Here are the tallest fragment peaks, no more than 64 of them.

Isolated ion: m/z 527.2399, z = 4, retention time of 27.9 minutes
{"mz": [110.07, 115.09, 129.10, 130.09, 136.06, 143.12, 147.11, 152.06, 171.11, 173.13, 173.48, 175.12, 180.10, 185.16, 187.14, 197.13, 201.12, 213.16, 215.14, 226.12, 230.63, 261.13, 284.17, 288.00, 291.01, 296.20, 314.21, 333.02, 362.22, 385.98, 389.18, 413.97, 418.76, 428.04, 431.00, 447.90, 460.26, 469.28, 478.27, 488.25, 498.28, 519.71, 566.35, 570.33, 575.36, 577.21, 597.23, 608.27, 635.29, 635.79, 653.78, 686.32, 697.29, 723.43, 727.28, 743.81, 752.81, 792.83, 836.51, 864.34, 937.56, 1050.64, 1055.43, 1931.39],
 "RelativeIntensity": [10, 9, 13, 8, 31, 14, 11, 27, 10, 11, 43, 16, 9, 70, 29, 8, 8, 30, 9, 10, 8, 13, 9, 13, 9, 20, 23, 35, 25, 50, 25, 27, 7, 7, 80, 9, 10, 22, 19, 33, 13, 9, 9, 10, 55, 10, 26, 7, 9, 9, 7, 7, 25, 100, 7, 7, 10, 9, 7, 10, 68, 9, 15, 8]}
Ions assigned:
110.07: imm. H
129.10: y1-H2O
130.09: y1-NH3
147.11: y1
197.13: b2-CH4SO
261.13: b2
284.17: y2
389.18: b3
460.26: a4
488.25: b4
597.23: y9 2+
653.78: y10 2+
697.29: y11 2+
727.28: y5
752.81: y12-NH3 2+
864.34: y6
Best match: LM[+15.9949]QVPQSLAEEHY[+79.9663]AEHK
Estimated probability: 0.99
Theoretical neutral mass: 2104.9289 Da
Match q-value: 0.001
Protein match: Nucleoside diphosphate kinase (ndk, A0A9E6ZJF5)
Residues: 31-47
Neutral mass: 2104.930 Da

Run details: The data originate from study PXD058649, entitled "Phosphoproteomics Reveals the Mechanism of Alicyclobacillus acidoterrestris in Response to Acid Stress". Organism of origin: Alicyclobacillus acidoterrestris. The study asks how the juice-spoilage bacterium Alicyclobacillus acidoterrestris responds to acid stress at the level of protein phosphorylation. Log-phase cells were moved into medium at pH 2.0, 2.5, 3.0 or 4.0 (control) for 20 or 60 minutes and analysed by quantitative phosphoproteomics. Sample conditions: material: cells; medium: AAM medium. The sample was digested using trypsin. Spectra were recorded on Q Exactive HF using HCD fragmentation.